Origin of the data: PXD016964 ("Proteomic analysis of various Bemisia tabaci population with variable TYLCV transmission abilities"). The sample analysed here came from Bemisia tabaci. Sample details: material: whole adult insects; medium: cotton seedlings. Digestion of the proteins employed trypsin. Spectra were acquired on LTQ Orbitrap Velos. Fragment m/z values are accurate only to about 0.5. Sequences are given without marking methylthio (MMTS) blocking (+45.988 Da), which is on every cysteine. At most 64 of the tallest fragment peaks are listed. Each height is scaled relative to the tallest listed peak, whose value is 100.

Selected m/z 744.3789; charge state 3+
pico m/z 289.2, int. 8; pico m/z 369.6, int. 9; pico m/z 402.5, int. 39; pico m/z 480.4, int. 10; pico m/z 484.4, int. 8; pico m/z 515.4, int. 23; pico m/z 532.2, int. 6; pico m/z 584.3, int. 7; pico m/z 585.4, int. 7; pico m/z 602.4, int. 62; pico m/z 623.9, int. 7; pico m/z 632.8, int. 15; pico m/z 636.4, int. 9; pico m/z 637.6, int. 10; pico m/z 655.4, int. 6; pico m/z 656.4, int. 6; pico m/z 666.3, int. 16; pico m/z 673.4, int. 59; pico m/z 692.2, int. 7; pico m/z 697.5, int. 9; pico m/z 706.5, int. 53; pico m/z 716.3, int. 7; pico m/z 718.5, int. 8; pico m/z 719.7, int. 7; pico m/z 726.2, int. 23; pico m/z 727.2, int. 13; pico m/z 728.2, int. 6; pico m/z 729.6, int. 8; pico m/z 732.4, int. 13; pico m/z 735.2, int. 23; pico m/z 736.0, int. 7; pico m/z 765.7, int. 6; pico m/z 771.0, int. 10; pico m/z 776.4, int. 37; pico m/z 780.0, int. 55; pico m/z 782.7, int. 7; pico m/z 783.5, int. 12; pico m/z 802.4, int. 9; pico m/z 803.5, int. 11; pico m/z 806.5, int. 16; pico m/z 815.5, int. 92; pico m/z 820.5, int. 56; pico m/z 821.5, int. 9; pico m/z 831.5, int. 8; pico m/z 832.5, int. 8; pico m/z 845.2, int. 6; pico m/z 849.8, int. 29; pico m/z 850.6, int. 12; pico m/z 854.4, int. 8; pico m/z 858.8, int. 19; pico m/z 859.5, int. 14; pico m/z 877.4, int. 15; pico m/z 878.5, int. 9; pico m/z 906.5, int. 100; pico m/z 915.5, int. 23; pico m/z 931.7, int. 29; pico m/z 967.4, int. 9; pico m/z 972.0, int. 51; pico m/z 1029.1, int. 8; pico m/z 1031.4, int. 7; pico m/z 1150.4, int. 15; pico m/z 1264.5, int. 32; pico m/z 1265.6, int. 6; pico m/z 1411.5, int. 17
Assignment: IPFM(+15.99)TGITSGEGGFFASIINR (99%)
Elemental formula: C101H155N25O30S; Calculated mass: 2230.1092 Da; Error: +2.5 ppm; Matched intensity: 75%; Backbone bonds with an ion: 11 of 20; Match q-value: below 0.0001; Protein match: Carboxylic ester hydrolase (BEMITA_LOCUS12738, A0A9P0ALL6); Position in protein: 323-343; Organism: Bemisia tabaci; Neutral mass: 2230.115 Da; Residues whose order the peaks leave open: I1-I7, S9-E11
Identified fragments: 289.2 [y2], 402.5 [y3], 484.4 [y8²⁺], 515.4 [y4], 584.3 [y5-H2O], 602.4 [y5], 623.9 [b13-H2O²⁺], 632.8 [b13²⁺], 655.4 [y6-H2O], 673.4 [y6], 697.5 [b14-H2O²⁺], 706.5 [b14²⁺], 771.0 [b15-H2O²⁺], 776.4 [b7], 780.0 [b15²⁺], 802.4 [y7-H2O], 803.5 [y7-NH3], 806.5 [b16-H2O²⁺], 815.5 [b16²⁺], 820.5 [y7], 821.5 [y7 isotope], 849.8 [b17-H2O²⁺], 858.8 [b17²⁺], 877.4 [b8], 878.5 [b8 isotope], 906.5 [b18-H2O²⁺], 915.5 [b18²⁺], 967.4 [y8], 972.0 [b19²⁺], 1029.1 [b20²⁺], 1150.4 [b11], 1264.5 [b13], 1265.6 [b13 isotope], 1411.5 [b14]